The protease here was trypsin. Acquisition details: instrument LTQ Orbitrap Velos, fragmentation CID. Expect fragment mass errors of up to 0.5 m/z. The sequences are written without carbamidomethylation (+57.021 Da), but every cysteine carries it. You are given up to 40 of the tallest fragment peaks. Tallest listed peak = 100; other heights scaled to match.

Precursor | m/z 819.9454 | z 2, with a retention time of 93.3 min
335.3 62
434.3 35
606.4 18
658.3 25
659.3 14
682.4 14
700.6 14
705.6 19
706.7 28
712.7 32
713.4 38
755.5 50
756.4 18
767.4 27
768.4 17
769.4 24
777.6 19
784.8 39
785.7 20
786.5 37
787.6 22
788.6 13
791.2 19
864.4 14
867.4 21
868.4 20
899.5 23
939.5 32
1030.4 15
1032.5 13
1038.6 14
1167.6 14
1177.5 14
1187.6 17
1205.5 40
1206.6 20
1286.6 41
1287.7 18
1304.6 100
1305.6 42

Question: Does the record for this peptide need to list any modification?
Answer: Yes; oxidation on M9 and a heavy SILAC label on R16.

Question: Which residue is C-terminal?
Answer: R, that is, arginine.

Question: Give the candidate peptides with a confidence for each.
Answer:
- TLSGLEVSM(ox)VTAVPGR(+6): 99%

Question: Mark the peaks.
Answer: 1304.6 (b13) | 335.3 (y3) | 1305.6 (b13+i) | 1286.6 (b13-H2O) | 1205.5 (b12) | 434.3 (y4) | 939.5 (y9) | 769.4 (b8-H2O or y15(2+)) | 1206.6 (b12+i) | 705.6 (y7) | 1287.7 (b13-H2O+i) | 606.4 (y6) | 1187.6 (b12-H2O) | 682.4 (b7-H2O) | 1038.6 (y10) | 1167.6 (y11) | 700.6 (b7)

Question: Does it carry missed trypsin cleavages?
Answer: No site was missed.

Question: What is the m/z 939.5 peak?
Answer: The identity of the m/z 939.5 peak is y9: the last 9 residues (SMVTAVPGR), charge 1+.

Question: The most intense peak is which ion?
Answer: Assignment for m/z 1304.6: b13, i.e. the first 13 residues (TLSGLEVSMVTAV), charge 1+.